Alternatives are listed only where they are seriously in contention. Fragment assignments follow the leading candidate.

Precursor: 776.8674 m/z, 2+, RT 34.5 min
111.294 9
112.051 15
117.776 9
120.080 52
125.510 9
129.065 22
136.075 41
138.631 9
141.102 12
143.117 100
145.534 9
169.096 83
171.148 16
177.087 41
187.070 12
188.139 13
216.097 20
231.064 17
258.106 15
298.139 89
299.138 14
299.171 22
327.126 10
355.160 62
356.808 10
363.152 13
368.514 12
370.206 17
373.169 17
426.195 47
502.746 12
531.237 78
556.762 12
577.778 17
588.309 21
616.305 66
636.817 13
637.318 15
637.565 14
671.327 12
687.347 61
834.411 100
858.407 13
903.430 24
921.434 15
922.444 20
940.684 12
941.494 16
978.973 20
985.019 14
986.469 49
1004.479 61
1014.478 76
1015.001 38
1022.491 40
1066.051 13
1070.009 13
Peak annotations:
177.087: y2+
363.152: y4+
531.237: y6+
616.305: b5+
687.347: b6+
834.411: b7+
921.434: b8+
1022.491: b9+
216.097: y3-H2O+
903.430: b8-H2O+
1004.479: b9-H2O+
502.746: b9-H2O++
588.309: a5+
258.106: int. AEG
298.139: int. PAE
355.160: int. PAEG
426.195: int. PAEGA
120.080: immonium F
136.075: immonium Y
Interpretation: YTTHLAFSTPAEGAS
Confidence: confident
Close rivals: none close
PTMs: none | Calculated monoisotopic mass: 1551.7205 Da | Precursor error: -0.2 ppm | Intensity explained: 52% | Cleavages seen: 7 of 14 | Observed mass: 1551.720 Da

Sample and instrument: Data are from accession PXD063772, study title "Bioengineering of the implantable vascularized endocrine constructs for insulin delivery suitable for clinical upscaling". Biological source: Homo sapiens. For digestion, trypsin was used. Instrument: Q Exactive.